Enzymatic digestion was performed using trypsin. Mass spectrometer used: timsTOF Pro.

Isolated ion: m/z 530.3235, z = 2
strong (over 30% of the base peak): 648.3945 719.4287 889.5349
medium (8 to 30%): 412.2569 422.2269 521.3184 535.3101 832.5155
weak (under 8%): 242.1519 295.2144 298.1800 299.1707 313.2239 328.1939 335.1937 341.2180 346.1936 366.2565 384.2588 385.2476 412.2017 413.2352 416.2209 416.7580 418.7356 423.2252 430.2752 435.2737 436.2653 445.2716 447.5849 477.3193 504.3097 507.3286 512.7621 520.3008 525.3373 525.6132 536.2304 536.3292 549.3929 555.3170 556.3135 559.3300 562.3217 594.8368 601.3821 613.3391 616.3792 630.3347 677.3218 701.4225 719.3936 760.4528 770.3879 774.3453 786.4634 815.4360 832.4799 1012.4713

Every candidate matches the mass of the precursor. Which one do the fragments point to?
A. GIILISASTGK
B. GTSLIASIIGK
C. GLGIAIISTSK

Option: C; peptide: GLGIAIISTSK.

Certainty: confident, 99%
Annotated peaks: y7 at 719.4287, y9 at 889.5349, y6 at 648.3945, y5 at 535.3101, precursor-H2O 2+ at 521.3184, y4 at 422.2269, y8 at 832.5155, b5 at 412.2569, a4 at 313.2239, b4 at 341.2180, b6 at 525.3373, y3 at 335.1937, a5 at 384.2588, b6-H2O at 507.3286, int(AIIS) at 385.2476, y9-H2O 2+ at 436.2653, y7-H2O at 701.4225, y8 2+ at 416.7580, int(GIA) at 242.1519, y9 2+ at 445.2716